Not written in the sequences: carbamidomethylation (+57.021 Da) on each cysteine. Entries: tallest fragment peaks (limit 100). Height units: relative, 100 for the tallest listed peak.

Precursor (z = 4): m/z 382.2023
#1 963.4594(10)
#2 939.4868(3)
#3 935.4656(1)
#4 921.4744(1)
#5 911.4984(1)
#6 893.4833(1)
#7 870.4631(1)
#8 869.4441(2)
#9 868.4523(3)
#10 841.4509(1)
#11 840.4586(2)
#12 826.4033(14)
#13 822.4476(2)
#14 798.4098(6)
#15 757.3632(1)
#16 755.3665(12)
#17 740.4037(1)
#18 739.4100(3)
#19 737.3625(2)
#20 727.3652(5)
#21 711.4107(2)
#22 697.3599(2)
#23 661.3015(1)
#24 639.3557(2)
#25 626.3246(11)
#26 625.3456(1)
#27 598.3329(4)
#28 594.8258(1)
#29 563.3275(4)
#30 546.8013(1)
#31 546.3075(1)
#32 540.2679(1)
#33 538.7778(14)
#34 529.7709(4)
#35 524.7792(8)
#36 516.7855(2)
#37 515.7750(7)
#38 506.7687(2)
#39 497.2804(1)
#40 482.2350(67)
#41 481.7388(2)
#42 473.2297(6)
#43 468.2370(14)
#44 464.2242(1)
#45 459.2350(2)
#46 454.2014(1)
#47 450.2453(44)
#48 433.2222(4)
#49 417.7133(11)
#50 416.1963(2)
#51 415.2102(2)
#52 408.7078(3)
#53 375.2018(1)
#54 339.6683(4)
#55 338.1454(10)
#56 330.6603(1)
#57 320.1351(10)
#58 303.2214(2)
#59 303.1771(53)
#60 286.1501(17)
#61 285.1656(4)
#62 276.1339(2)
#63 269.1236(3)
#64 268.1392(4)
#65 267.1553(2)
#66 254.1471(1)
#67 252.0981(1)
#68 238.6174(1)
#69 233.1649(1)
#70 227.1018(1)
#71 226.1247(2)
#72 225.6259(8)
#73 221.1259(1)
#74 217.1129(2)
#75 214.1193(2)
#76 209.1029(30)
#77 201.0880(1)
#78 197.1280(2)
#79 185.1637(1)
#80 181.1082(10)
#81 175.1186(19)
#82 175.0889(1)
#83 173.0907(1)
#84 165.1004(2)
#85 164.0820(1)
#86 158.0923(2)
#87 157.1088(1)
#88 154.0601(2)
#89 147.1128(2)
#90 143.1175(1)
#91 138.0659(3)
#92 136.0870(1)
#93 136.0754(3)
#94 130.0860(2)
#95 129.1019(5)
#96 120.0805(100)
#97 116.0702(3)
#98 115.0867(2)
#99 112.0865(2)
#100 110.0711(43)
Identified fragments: 175.12 -> y1 +R, 303.18 -> y2 +Q, 450.25 -> y3 +F, 225.63 -> y3²⁺, 563.33 -> y4 +L, 375.20 -> y6²⁺ +GE, 594.83 -> y10²⁺, 209.10 -> b2 +HA, 338.15 -> b3 +E, 339.67 -> b6²⁺ +PSR, 417.71 -> b8²⁺ +VG, 963.46 -> b9 +E, 482.24 -> b9²⁺, 538.78 -> b10²⁺ +L, 157.11 -> y1-H2O, 158.09 -> y1-NH3, 285.17 -> y2-H2O, 286.15 -> y2-NH3, 433.22 -> y3-NH3, 217.11 -> y3-NH3²⁺, 320.14 -> b3-H2O, 661.30 -> b6-NH3, 330.66 -> b6-H2O²⁺, 408.71 -> b8-H2O²⁺, 473.23 -> b9-H2O²⁺, 529.77 -> b10-H2O²⁺, 181.11 -> a2, 935.47 -> a9, 173.09 -> internal-AE-CO, 201.09 -> internal-AE, 227.10 -> internal-EP, 276.13 -> internal-FQ, 497.28 -> internal-PSRVG, 626.32 -> internal-PSRVGE, 110.07 -> imm(H), 112.09 -> imm(R-NH3), 120.08 -> imm(F)
Best match: HAEPSRVGELFQR
Probability: 99%
Other possibilities: none
PTMs: none
Chemical formula: C66H104N22O20
Precursor mass error: +0.2 ppm
Explained intensity: 75%

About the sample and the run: The study covers Homo sapiens and Mus musculus. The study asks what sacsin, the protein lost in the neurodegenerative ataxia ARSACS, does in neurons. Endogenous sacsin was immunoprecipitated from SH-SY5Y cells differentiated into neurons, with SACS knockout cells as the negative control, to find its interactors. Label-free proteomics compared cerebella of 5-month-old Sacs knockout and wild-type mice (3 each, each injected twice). Sample conditions: strain: C57BL/6; material: cerebellum; genotype: wild type; extract: whole tissue lysate (8 M urea); method: Orbitrap Exploris 480. Protein cleavage by trypsin. MS/MS fragmentation: HCD.